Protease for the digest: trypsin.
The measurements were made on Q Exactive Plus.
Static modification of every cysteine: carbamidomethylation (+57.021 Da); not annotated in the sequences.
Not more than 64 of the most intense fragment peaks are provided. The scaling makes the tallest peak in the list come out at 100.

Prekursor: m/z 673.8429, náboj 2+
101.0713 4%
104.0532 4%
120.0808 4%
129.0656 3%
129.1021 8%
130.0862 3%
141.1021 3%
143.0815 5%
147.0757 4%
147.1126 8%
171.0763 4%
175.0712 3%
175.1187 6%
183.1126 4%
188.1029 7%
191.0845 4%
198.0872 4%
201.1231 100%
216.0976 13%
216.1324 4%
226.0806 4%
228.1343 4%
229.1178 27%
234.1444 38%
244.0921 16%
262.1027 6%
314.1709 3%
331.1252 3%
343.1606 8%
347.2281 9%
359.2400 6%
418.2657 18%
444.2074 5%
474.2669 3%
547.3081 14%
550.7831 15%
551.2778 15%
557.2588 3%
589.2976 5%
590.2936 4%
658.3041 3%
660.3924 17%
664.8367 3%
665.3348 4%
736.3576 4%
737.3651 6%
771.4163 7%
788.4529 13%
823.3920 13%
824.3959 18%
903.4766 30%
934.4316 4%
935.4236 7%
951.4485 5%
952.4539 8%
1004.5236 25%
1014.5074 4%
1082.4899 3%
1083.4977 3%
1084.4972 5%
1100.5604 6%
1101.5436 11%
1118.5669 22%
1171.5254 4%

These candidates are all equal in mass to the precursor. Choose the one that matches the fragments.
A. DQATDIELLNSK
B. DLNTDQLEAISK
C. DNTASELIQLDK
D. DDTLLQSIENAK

Answer: B
Looking at matched b and y ions, we get 3 for A, 13 for B, 2 for C and 1 for D.

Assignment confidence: very high, 99%
Peak identities: 201.1231 [a2], 234.1444 [y2], 903.4766 [y8], 229.1178 [b2], 1004.5236 [y9], 1118.5669 [y10], 418.2657 [y4], 660.3924 [y6], 244.0921 [int DQ], 550.7831 [y10-H2O 2+], 551.2778 [y10-NH3 2+], 547.3081 [y5], 788.4529 [y7], 216.0976 [int NT], 1101.5436 [y10-NH3], 347.2281 [y3], 343.1606 [b3], 147.1126 [y1], 129.1021 [y1-H2O], 188.1029 [int NT-CO], 771.4163 [y7-NH3], 1100.5604 [y10-H2O], 444.2074 [b4], 101.0713 [immonium Q], 228.1343 [int LN], 216.1324 [y2-H2O], 198.0872 [int NT-H2O], 665.3348 [precursor-NH3 2+], 314.1709 [int LEA], 130.0862 [y1-NH3], 331.1252 [int NTD], 664.8367 [precursor-H2O 2+]